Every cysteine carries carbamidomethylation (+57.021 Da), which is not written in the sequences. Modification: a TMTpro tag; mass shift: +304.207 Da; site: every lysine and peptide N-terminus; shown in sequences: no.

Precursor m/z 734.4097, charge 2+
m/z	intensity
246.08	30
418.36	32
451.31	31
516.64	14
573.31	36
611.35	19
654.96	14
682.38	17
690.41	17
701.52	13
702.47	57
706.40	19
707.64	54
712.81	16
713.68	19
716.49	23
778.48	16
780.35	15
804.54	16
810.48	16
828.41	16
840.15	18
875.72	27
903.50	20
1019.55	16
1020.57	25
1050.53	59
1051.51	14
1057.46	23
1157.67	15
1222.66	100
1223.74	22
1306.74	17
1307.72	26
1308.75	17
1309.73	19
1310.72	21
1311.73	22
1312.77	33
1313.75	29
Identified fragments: 246.08 [y(2)], 690.41 [y(6)], 903.50 [y(9)], 1050.53 [y(10)], 418.36 [b(1)], 778.48 [b(5)], 1020.57 [b(7)], 1222.66 [b(9)], 828.41 [y(8)-H2O], 1051.51 [y(10) isotope], 1223.74 [b(9) isotope]
Top candidate: IFGGVLESDAR (confidence 99%)
Modified residues: only the fixed ones | Precursor mass error: -0.4 ppm | Backbone bonds with an ion: 5 of 10 | Taxon: Homo sapiens | Neutral mass: 1466.805 Da | Residues whose order the peaks leave open: G3-V5, L6-E7, S8-D9, A10-R11

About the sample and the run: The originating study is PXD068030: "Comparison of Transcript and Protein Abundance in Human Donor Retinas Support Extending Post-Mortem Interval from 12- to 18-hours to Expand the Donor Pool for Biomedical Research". Sample: Homo sapiens. Enzyme used for proteolysis: trypsin. Precursors were fragmented using CID; instrument: Orbitrap Eclipse. Fragment masses are of low resolution, good to about 0.5 m/z.